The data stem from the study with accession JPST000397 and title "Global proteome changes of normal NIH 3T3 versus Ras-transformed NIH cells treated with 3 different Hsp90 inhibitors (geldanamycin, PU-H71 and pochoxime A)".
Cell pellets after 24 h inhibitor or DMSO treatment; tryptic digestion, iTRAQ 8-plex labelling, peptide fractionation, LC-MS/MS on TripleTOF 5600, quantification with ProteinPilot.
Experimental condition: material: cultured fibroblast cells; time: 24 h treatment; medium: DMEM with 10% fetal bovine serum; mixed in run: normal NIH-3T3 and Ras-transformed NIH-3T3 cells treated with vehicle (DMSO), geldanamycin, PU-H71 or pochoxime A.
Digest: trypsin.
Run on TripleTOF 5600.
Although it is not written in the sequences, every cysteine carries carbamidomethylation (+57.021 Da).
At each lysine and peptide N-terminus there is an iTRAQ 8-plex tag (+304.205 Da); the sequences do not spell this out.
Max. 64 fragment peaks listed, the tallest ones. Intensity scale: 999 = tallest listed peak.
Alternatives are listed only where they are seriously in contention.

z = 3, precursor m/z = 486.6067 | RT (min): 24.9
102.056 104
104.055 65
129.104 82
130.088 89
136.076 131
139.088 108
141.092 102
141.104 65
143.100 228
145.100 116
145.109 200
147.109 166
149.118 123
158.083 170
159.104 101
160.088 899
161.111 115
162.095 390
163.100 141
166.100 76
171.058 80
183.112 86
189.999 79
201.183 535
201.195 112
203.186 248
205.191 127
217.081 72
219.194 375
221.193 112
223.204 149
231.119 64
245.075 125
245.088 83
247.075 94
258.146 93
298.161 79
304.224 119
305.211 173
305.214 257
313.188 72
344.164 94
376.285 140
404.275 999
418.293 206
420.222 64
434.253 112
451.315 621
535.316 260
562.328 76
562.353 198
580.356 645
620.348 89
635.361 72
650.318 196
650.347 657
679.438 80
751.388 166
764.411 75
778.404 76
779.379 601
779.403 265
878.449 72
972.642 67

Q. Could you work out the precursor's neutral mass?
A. M = (m/z − 1.00728) × 3 = 1456.798 Da.

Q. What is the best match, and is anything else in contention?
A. VMDEVEK (almost certain, 99%)

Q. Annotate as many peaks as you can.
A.
451.315 → y1+
580.356 → y2+
679.438 → y3+
404.275 → b1+
535.316 → b2+
650.347 → b3+
779.379 → b4+
878.449 → b5+
562.353 → y2-H2O+
376.285 → a1+
751.388 → a4+
104.055 → imm(M)
305.211 → intact tag